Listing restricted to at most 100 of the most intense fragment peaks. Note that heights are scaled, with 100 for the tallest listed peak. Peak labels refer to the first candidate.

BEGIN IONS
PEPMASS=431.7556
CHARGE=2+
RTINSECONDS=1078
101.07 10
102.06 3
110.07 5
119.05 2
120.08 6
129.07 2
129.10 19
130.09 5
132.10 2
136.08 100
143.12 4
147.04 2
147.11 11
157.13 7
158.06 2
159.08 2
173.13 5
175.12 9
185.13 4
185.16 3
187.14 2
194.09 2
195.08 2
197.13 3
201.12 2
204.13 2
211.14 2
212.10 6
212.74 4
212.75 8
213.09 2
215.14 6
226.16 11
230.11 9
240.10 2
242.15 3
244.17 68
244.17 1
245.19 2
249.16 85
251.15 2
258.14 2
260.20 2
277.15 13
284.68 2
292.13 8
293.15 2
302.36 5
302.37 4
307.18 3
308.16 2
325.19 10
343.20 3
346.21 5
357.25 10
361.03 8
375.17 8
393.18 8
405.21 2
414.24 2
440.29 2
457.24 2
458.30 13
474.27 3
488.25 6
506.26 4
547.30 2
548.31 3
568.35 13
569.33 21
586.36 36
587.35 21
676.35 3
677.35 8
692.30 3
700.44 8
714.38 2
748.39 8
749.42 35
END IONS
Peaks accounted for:
147.11,y(1)
244.17,y(2)
357.25,y(3)
458.30,y(4)
586.36,y(5)
749.42,y(6)
277.15,b(2)
405.21,b(3)
506.26,b(4)
129.10,y(1)-H2O
130.09,y(1)-NH3
226.16,y(2)-H2O
440.29,y(4)-H2O
568.35,y(5)-H2O
569.33,y(5)-NH3
284.68,y(5)-H2O^2
488.25,b(4)-H2O
249.16,a(2)
187.14,internal-TL-CO
197.13,internal-TL-H2O
211.14,internal-LP
212.10,internal-QT-H2O
215.14,internal-TL
230.11,internal-QT
292.13,internal-YQ
325.19,internal-QTL-H2O
343.20,internal-QTL
375.17,internal-YQT-H2O
393.18,internal-YQT
101.07,imm(Q)
136.08,imm(Y)
Interpretation: LYQTLPK
Match confidence: 99%
Calculated mass: 861.4960 Da; Mass error: +0.7 ppm; Explained intensity: 74%

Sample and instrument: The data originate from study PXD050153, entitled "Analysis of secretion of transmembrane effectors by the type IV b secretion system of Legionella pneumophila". Sampled organism(s): Legionella pneumophila. Cleaved with trypsin. Peptides were fragmented with HCD and the spectra were recorded on Q Exactive.